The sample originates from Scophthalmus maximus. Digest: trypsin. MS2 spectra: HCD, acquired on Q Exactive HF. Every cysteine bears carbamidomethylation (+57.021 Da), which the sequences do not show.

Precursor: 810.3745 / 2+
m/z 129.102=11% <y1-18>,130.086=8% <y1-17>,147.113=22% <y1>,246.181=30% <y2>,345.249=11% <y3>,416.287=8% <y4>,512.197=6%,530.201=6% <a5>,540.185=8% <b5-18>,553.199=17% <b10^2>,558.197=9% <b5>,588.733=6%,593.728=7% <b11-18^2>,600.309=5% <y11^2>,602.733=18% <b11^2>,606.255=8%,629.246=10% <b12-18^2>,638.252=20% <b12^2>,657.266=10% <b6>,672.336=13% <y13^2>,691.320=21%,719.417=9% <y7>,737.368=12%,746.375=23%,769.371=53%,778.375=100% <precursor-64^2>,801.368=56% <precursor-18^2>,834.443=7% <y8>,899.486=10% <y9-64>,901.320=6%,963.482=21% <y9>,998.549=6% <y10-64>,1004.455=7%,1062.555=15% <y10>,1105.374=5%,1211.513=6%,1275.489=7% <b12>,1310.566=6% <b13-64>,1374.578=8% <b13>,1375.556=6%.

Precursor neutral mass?
Neutral mass: 1618.734 Da; formula: (m/z − 1.00728) × 2.

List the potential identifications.
EM(+15.99)SGHVEDGM(+15.99)VAVVK
How sure: confident, 99%

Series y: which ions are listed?
y1, y2, y3, y4, y7, y8, y9, y10, y11 and y13.